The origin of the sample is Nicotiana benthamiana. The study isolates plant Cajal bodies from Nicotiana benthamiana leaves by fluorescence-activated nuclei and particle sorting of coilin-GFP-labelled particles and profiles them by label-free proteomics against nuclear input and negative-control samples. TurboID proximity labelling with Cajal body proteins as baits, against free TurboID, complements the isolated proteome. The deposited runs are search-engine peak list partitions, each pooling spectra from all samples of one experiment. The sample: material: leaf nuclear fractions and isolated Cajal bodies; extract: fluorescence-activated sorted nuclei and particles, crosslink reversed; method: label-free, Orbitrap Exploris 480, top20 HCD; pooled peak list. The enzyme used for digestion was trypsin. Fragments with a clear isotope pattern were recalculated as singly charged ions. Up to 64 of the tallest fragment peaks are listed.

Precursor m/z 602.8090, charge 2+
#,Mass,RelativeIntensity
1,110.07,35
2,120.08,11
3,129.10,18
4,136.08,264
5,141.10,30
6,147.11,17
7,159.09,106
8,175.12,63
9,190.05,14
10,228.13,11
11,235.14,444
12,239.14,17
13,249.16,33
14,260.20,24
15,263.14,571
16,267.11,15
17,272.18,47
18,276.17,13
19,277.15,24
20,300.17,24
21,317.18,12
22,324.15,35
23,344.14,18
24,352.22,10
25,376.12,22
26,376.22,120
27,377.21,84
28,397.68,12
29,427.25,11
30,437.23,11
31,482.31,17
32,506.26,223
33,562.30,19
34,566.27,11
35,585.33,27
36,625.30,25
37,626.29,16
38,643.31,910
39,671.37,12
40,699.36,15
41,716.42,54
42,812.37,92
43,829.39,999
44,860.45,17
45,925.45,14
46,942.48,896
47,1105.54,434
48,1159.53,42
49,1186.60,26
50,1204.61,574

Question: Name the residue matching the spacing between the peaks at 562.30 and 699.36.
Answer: They sit 137.06 apart, and that matches histidine (H) (residue mass 137.06).

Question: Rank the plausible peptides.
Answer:
1) VYLWHETTR (confidence 0.99)

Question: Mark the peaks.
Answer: 110.07 [H immonium]; 136.08 [Y immonium]; 159.09 [W immonium]; 175.12 [y1]; 235.14 [a2]; 249.16 [internal-YL-CO]; 263.14 [b2]; 267.11 [internal-HE]; 272.18 [internal-LW-CO]; 276.17 [y2]; 277.15 [internal-YL]; 300.17 [internal-LW]; 324.15 [internal-WH]; 376.22 [b3]; 377.21 [y3]; 437.23 [internal-LWH]; 506.26 [y4]; 562.30 [b4]; 566.27 [internal-LWHE]; 625.30 [y5-H2O]; 626.29 [y5-NH3]; 643.31 [y5]; 671.37 [a5]; 699.36 [b5]; 812.37 [y6-NH3]; 829.39 [y6]; 925.45 [y7-NH3]; 942.48 [y7]; 1105.54 [y8]; 1204.61 [prec]

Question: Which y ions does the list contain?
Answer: y1, y2, y3, y4, y5, y6, y7 and y8.